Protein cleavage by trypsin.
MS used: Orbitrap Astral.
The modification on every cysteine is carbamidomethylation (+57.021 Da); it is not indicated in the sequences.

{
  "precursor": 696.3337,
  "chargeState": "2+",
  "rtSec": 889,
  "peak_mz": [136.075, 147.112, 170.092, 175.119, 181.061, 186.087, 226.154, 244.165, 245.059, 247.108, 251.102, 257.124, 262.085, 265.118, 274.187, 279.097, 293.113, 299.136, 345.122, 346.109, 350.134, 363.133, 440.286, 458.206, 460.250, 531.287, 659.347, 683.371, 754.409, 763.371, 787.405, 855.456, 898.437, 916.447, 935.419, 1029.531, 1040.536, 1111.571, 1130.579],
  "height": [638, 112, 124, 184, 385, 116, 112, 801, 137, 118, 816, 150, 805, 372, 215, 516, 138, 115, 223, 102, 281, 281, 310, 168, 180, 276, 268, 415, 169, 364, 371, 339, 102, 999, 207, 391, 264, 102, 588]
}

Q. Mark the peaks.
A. y1 at 175.119 | b2-NH3 at 245.059 | int. QQ at 257.124 | b2 at 262.085 | y2 at 274.187 | b3-CH4SO at 299.136 | b3-H2O at 345.122 | b3-NH3 at 346.109 | b3 at 363.133 | b4-H2O at 458.206 | y4 at 460.250 | y5 at 531.287 | y6 at 659.347 | y7 at 787.405 | y8-H2O at 898.437 | y8 at 916.447 | y9 at 1029.531 | y10 at 1130.579

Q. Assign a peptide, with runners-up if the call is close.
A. NM(+15.99)TIEQQAGEVR (firm, 99%)

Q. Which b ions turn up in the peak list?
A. b2 and b3.

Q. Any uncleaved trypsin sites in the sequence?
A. Zero missed sites.